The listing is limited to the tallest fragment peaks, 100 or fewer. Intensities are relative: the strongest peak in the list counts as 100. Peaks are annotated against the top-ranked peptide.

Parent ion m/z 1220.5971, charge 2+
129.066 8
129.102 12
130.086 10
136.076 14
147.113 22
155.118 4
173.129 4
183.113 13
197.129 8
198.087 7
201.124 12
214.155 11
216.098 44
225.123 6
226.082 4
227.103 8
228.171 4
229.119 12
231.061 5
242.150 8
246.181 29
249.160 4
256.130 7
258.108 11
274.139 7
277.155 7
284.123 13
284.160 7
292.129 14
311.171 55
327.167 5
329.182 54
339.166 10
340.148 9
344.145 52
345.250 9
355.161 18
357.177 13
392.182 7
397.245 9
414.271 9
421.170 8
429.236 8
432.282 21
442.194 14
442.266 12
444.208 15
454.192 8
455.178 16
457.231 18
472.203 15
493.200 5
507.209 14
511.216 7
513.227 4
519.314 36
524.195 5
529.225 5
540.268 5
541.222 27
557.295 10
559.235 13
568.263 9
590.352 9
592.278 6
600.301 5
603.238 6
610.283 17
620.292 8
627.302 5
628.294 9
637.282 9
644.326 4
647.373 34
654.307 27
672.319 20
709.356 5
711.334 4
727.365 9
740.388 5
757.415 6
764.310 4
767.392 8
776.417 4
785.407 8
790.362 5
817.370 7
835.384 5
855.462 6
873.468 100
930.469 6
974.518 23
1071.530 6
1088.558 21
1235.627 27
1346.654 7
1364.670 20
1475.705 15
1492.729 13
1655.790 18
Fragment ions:
  129.066 int GA
  129.102 y1-H2O
  130.086 y1-NH3
  136.076 Y immonium
  147.113 y1
  173.129 a2
  183.113 b2-H2O
  198.087 int SQ-H2O
  201.124 b2
  214.155 int QI-CO
  216.098 int SQ
  227.103 int PE
  228.171 y2-H2O
  229.119 int ID
  231.061 int DD
  242.150 int QI
  246.181 y2
  249.160 int LY-CO
  256.130 int SSV-H2O
  258.108 int QE
  274.139 int SSV
  277.155 int LY
  284.123 int PEG
  292.129 int YQ
  311.171 b3-H2O
  329.182 b3
  344.145 int IDD
  345.250 y3
  355.161 int PEGA
  357.177 int QID
  392.182 int DLY
  414.271 y4-H2O
  421.170 int YQE
  432.282 y4
  442.194 int NTPE
  442.266 b4
  444.208 int SQID
  457.231 int IDDL
  472.203 int QIDD
  507.209 int DDLY
  519.314 y5
  529.225 int PEGASS
  540.268 b5-NH3
  557.295 b5
  590.352 y6
  644.326 a6
  647.373 y7
  654.307 b6-H2O
  672.319 b6
  757.415 a7
  767.392 b7-H2O
  776.417 y8
  785.407 b7
  855.462 y9-H2O
  873.468 y9
  974.518 y10
  1071.530 y11-NH3
  1088.558 y11
  1235.627 y12
  1346.654 y13-H2O
  1364.670 y13
  1475.705 y14-NH3
  1492.729 y14
  1655.790 y15
Top hit: LSQIDDLYQEFNTPEGASSVVK, 99%
Molecular formula: C107H166N26O39; Mass error: -0.4 ppm; Intensity explained: 79%

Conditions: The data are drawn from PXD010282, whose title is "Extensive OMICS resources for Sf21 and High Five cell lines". Organisms in this study: Spodoptera frugiperda and Trichoplusia ni. Recorded for this sample: strain: Sf21; material: cells; extract: tryptic peptides, high pH reversed-phase prefractionated; method: MaxQuant Andromeda peak list, HCD FTMS. Digested with trypsin. These are deconvoluted peaks, so an ion of higher charge, the precursor included, can appear at its 1+ m/z.